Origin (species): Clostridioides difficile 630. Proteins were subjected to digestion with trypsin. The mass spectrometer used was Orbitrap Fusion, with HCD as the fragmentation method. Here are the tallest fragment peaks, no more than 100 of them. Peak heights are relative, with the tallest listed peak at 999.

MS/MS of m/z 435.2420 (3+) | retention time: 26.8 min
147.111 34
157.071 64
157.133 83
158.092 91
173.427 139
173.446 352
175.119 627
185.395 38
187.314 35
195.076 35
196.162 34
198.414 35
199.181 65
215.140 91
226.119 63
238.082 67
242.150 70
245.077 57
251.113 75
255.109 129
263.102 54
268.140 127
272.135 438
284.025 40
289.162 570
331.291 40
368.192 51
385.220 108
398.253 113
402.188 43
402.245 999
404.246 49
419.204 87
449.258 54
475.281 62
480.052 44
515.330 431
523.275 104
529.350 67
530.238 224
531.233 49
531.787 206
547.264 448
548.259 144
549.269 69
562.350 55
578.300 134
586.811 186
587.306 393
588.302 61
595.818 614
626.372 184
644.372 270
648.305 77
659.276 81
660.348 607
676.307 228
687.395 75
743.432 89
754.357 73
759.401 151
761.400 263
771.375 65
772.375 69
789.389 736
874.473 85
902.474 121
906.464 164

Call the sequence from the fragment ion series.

The uncharged mass of the precursor at m/z 435.2420 (3+) is 1302.704 Da.

y fragments, read from the C-terminus, starting with one water and one proton (19.018):
y1 175.119: +156.101 = R
y2 289.162: +114.043 = N
y3 402.245: +113.083 = L/I
y4 515.330: +113.085 = L/I
y5 644.372: +129.042 = E
y6 759.401: +115.029 = D
y7 906.464: +147.063 = F
Subtract the last y ion from the whole peptide (MH+): 397.25 = an unresolved gap

b-ion ladder, read starting at the N-terminus, from a single proton (1.007):
b2 242.150: +241.143 = a gap that fits L/I + Q (order open)
b3 398.253: +156.103 = R
b5 660.348: +262.095 = a gap that fits D + F, or M + M (order open)
b6 789.389: +129.041 = E
b7 902.474: +113.085 = L/I
Whole peptide (MH+, less water) minus the last b ion: 383.23 = an unresolved gap

Sequence with mass gaps: [gap 241.143]RFDELLNR. Leu and Ile weigh the same, so both are written L.

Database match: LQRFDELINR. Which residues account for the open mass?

Gap 241.143 -> LQ (241.143)
Calculated mass 1302.704 Da; observed 1302.704 Da.

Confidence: 99%
Annotated peaks: y1 +R at 175.12, y2 +N at 289.16, y3 +I at 402.25, y4 +L at 515.33, y5 +E at 644.37, y6 +D at 759.40, y7 +F at 906.46, y8++ +R at 531.79, y9++ +Q at 595.82, b2 +LQ at 242.15, b3 +R at 398.25, b5 +FD at 660.35, b6 +E at 789.39, b7 +L at 902.47, y1-NH3 at 158.09, y2-NH3 at 272.14, y3-NH3 at 385.22, y8-NH3++ at 523.28, y9-H2O++ at 586.81, y9-NH3++ at 587.31, b6-H2O at 771.38, a7 at 874.47, int(DE) at 245.08, int(FD) at 263.10, int(RFD) at 419.20, int(QRFD) at 547.26